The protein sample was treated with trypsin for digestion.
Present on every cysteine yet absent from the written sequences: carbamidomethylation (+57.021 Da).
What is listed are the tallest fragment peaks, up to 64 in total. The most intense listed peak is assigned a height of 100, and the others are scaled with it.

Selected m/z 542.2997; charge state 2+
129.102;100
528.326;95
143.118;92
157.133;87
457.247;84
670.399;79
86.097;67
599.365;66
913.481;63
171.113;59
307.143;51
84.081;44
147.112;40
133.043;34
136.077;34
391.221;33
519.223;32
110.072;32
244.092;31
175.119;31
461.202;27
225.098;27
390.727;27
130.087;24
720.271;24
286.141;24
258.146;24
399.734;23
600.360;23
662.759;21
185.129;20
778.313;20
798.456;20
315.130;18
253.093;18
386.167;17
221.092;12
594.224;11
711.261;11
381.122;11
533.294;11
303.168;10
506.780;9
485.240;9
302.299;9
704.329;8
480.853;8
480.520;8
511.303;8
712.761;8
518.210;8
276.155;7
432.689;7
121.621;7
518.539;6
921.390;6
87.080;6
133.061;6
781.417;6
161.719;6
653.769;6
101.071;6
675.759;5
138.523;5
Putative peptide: AVDQAAPQKR - confident
PTMs: none
Monoisotopic mass: 1082.5833 Da
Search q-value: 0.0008
Precursor neutral mass: 1082.585 Da
Order not shown by the fragments: P7-K9
Identified fragments: 175.119 -> y1 +R; 528.326 -> y4 +PQK; 599.365 -> y5 +A; 670.399 -> y6 +A; 798.456 -> y7 +Q; 399.734 -> y7^2; 913.481 -> y8 +D; 457.247 -> y8^2; 506.780 -> y9^2 +V; 171.113 -> b2 +AV; 286.141 -> b3 +D; 485.240 -> b5 +QA; 511.303 -> y4-NH3; 391.221 -> y7-NH3^2; 143.118 -> a2; 258.146 -> a3; 533.294 -> prec-H2O^2; 244.092 -> DQ internal; 315.130 -> DQA internal; 386.167 -> DQAA internal; 84.081 -> K-NH3 immonium; 101.071 -> Q immonium